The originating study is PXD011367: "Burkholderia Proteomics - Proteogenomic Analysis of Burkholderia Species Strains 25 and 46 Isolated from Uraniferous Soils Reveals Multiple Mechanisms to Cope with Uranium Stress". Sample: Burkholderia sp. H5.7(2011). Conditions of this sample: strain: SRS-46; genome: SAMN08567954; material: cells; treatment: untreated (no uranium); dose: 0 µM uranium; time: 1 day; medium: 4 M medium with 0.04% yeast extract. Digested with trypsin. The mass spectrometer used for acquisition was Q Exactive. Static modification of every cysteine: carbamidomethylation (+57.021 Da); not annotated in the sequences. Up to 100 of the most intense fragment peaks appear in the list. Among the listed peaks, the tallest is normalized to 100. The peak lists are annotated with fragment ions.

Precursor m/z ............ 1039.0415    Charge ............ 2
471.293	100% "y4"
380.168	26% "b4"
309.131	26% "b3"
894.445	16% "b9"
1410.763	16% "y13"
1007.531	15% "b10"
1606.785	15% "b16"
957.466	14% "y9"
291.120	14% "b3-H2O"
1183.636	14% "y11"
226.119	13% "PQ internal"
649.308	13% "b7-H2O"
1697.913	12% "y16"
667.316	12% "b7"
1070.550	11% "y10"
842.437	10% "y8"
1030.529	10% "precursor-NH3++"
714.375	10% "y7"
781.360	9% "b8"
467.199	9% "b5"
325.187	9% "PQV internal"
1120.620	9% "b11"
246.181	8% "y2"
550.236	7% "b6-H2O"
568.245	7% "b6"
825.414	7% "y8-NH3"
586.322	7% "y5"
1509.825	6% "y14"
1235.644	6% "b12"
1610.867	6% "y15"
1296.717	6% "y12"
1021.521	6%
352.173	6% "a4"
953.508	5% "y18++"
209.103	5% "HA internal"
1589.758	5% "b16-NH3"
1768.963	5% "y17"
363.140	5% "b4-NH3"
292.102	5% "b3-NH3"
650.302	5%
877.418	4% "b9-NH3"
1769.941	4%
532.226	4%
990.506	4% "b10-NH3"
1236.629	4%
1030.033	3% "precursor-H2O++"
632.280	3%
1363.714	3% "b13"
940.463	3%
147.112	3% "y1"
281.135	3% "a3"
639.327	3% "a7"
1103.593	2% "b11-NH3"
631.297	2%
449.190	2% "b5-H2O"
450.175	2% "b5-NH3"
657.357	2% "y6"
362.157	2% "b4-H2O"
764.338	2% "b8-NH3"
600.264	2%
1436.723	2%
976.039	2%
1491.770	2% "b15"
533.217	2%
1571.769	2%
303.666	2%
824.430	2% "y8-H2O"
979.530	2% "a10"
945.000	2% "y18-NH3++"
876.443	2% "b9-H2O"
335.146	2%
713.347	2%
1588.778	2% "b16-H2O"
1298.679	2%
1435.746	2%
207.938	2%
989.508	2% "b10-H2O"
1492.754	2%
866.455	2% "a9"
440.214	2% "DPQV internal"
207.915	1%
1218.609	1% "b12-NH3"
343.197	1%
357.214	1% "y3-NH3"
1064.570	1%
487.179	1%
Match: GNHASTVNLLLDQGADPQVK (99%)
Theoretical neutral mass: 2076.0600 Da
Bonds covered: 17 of 19
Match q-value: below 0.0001
Residues the ladder does not order: G1-N2, P17-Q18